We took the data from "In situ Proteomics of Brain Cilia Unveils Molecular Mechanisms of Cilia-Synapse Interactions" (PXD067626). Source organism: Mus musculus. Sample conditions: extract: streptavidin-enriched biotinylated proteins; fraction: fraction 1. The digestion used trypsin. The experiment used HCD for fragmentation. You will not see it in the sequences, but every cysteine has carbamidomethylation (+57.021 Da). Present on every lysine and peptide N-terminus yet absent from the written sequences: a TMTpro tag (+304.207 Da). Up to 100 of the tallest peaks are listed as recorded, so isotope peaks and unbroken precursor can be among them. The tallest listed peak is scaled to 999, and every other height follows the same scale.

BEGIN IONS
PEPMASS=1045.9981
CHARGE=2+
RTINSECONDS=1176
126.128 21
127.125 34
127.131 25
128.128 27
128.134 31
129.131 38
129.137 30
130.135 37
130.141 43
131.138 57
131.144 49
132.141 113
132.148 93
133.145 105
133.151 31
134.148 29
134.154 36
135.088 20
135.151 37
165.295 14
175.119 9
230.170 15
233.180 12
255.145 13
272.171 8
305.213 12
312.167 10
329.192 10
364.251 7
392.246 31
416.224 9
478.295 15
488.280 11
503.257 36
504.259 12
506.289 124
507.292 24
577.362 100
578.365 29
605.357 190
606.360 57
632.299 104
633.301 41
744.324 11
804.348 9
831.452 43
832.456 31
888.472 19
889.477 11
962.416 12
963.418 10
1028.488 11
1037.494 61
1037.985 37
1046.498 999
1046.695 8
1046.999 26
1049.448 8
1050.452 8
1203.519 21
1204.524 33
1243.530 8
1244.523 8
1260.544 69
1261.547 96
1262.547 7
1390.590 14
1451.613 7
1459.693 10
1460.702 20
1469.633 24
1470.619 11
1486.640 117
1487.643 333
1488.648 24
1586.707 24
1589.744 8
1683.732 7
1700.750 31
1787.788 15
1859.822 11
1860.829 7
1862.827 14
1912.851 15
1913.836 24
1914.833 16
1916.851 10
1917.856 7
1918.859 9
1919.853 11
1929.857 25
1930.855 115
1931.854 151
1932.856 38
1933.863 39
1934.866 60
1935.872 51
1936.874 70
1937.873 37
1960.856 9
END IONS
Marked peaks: 175.119 -> y1 +R; 272.171 -> y2 +P; 329.192 -> y3 +G; 416.224 -> y4 +S; 503.257 -> y5 +S; 632.299 -> y6 +E; 804.348 -> y8 +GD; 962.416 -> y10 +GT; 1049.448 -> y11 +S; 1203.519 -> y13 +PG; 1260.544 -> y14 +G; 1486.640 -> y16 +PE; 392.246 -> b1 +S; 506.289 -> b2 +N; 605.357 -> b3 +V; 831.452 -> b5 +PE; 888.472 -> b6 +G; 1459.693 -> b13; 255.145 -> y2-NH3; 312.167 -> y3-NH3; 488.280 -> b2-H2O; 364.251 -> a1; 478.295 -> a2; 577.362 -> a3; 305.213 -> tag ion; 126.128 -> reporter ion; 127.125 -> reporter ion; 127.131 -> reporter ion; 128.128 -> reporter ion; 128.134 -> reporter ion; 129.131 -> reporter ion; 129.137 -> reporter ion; 130.135 -> reporter ion; 130.141 -> reporter ion; 131.138 -> reporter ion; 131.144 -> reporter ion; 132.141 -> reporter ion; 132.148 -> reporter ion; 133.145 -> reporter ion; 133.151 -> reporter ion; 134.148 -> reporter ion; 134.154 -> reporter ion; 135.151 -> reporter ion; 504.259 -> y5 M+1; 507.292 -> b2 M+1; 578.365 -> a3 M+1; 606.360 -> b3 M+1; 633.301 -> y6 M+1; 832.456 -> b5 M+1; 889.477 -> b6 M+1; 963.418 -> y10 M+1; 1050.452 -> y11 M+1; 1261.547 -> y14 M+1; 1262.547 -> y14 M+2
Peptide candidates:
1) SNVPEGPGSGTGDESSGPR, 99%
Mods: only the fixed ones
Elemental formula: C78[13C]7H136N24[15N]2O35
Calculated monoisotopic mass: 2089.9837 Da
Mass error: -1.0 ppm
Bond coverage: 14 of 18
Species: Mus musculus
Precursor neutral mass: 2089.982 Da
Specificity: one end was not made by the enzyme
Order taken from the database: P4-E5, P7-G8, G10-T11, G12-D13